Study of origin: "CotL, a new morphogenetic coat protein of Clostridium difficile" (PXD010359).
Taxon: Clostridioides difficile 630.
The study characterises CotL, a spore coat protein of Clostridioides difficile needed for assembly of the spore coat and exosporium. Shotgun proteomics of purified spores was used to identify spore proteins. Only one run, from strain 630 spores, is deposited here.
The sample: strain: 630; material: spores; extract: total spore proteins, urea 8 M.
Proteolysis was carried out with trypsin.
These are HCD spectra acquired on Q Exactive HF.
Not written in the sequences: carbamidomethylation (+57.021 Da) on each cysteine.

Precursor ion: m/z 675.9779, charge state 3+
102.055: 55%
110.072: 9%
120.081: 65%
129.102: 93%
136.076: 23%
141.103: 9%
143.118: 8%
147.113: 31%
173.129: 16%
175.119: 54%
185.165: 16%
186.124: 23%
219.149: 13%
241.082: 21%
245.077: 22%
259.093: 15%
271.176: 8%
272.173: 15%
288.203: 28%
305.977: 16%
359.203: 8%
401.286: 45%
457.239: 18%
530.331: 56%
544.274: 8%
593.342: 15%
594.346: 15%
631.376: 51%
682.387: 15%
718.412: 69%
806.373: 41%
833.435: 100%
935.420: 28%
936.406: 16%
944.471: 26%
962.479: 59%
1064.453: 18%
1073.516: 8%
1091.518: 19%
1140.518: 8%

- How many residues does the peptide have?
  18 residues long.

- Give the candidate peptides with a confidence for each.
  GKGVDSFDEEEDSTEIIR 0.99

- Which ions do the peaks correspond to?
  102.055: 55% E immonium
110.072: 9% unassigned
120.081: 65% F immonium
129.102: 93% unassigned
136.076: 23% unassigned
141.103: 9% unassigned
143.118: 8% unassigned
147.113: 31% unassigned
173.129: 16% unassigned
175.119: 54% y1
185.165: 16% unassigned
186.124: 23% b2
219.149: 13% unassigned
241.082: 21% internal EE-H2O
245.077: 22% internal DE
259.093: 15% internal EE
271.176: 8% y2-NH3
272.173: 15% unassigned
288.203: 28% y2
305.977: 16% unassigned
359.203: 8% unassigned
401.286: 45% y3
457.239: 18% b5
530.331: 56% y4
544.274: 8% b6
593.342: 15% unassigned
594.346: 15% unassigned
631.376: 51% y5
682.387: 15% unassigned
718.412: 69% y6
806.373: 41% b8
833.435: 100% y7
935.420: 28% b9
936.406: 16% unassigned
944.471: 26% y8-H2O
962.479: 59% y8
1064.453: 18% b10
1073.516: 8% y9-H2O
1091.518: 19% y9
1140.518: 8% unassigned

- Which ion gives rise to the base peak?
  m/z 833.435 is assigned as y7, that is, the last 7 residues (DSTEIIR), charge 1+.

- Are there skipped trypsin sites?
  1, C-terminal to K2.

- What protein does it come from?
  Hydroxyethylthiazole kinase (thiM, Q186F4), residues 132 to 149.

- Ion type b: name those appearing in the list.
  b2, b5, b6, b8, b9 and b10.